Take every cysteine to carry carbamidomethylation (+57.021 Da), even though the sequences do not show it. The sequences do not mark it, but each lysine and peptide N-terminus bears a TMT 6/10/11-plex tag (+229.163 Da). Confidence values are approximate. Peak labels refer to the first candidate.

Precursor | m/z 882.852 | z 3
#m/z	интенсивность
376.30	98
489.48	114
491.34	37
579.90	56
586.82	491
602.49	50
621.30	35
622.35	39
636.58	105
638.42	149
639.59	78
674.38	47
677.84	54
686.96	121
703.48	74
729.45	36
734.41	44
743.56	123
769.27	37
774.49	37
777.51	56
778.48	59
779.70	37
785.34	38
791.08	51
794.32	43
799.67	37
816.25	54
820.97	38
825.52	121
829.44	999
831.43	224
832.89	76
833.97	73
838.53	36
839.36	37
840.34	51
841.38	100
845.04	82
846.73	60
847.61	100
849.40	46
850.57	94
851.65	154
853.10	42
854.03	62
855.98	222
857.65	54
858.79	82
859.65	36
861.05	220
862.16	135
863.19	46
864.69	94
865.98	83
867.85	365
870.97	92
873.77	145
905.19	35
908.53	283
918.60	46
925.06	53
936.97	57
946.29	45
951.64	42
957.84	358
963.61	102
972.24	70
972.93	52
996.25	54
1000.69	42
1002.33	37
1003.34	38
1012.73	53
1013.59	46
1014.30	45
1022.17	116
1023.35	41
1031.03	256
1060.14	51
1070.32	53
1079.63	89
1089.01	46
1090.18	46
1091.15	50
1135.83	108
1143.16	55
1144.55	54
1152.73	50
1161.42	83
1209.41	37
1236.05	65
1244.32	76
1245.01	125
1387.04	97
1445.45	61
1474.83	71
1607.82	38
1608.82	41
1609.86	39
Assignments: {"376.30": "y1", "489.48": "y2", "586.82": "b7^2+", "602.49": "y3", "636.58": "b8^2+", "686.96": "b9^2+", "703.48": "y4", "743.56": "b10^2+", "774.49": "y5", "831.43": "y6", "908.53": "b13^2+", "963.61": "b15-18^2+", "1000.69": "b5", "1022.17": "y16-18^2+", "1031.03": "y16^2+", "1079.63": "b17^2+ or y17-18^2+", "1152.73": "y18^2+", "1474.83": "y12"}
Peptide candidates:
1) IQDGKGDVTITNDGATILK [confident]
PTMs: only the fixed ones
Formula: C107[13C]12H203N26[15N]3O37
Calculated mass: 2645.5208 Da
Taxon: Homo sapiens
Neutral mass: 2645.534 Da
Termini: one end was not made by the enzyme
Order taken from the database: Q2-D3, G4-K5, G6-D7, T11-D13

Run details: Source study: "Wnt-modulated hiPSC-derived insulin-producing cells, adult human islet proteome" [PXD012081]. Organism of origin: Homo sapiens. Experimental condition: run type: fraction series; material: hiPSC-derived pancreatic endocrine cells and adult pancreatic islets (mixed in TMT pool); extract: basic pH reversed-phase peptide fraction. The protease used was trypsin. Run on Orbitrap Fusion, fragmented with CID. Fragment masses are of low resolution, good to about 0.5 m/z.